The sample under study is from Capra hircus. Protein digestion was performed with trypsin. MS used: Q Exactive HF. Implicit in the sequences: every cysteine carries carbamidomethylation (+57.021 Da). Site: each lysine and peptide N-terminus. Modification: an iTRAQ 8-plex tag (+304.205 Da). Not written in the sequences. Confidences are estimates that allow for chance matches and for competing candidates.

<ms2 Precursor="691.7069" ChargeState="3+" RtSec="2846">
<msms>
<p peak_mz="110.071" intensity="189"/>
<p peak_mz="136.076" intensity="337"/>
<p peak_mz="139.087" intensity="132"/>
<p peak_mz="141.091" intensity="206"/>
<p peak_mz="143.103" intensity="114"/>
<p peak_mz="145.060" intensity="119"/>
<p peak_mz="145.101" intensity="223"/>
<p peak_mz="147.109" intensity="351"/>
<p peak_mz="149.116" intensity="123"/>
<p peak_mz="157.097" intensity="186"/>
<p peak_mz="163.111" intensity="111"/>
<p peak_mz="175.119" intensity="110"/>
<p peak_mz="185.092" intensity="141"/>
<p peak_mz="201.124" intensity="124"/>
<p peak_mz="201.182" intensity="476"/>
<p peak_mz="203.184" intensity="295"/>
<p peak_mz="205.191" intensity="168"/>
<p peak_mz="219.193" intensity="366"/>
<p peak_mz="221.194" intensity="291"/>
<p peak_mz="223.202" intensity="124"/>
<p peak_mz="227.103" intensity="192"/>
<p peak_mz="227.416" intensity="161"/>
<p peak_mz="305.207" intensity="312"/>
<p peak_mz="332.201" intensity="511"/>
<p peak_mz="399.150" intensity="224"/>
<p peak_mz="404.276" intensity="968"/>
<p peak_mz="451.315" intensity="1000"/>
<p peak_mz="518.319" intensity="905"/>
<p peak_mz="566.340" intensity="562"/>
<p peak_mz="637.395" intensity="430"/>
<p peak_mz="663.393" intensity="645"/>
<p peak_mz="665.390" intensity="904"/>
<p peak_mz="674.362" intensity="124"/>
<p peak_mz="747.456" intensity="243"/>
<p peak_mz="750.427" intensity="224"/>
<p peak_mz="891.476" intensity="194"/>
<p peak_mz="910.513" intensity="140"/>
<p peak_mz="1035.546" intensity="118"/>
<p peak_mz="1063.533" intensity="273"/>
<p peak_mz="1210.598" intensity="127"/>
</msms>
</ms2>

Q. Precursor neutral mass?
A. 2072.099 Da, where the mass equals 3 times (m/z − 1.00728).

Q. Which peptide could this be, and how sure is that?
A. VNFPEN(+0.98)GFLSPDK
Estimated probability: 95%

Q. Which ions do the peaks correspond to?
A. y(1) 451.315, y(2) 566.340, y(3) 663.393, y(3)²⁺ 332.201, y(4) 750.427, b(1) 404.276, b(2) 518.319, b(3) 665.390, b(5) 891.476, b(7) 1063.533, b(8) 1210.598, a(3) 637.395, internal-SP-CO 157.097, internal-SP 185.092, internal-LS 201.124, internal-PEN(+0.98)G 399.150

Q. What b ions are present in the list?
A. b1, b2, b3, b5, b7 and b8.

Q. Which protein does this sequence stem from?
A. DnaJ homolog subfamily A member 1 (LOC102168395, A0A452DX39), residues 326 to 338; it is shared, with other genes numbering 4.

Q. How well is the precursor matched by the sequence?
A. Theoretical m/z = 691.7086, thus error = -2.5 ppm.

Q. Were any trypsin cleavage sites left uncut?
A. No site was missed.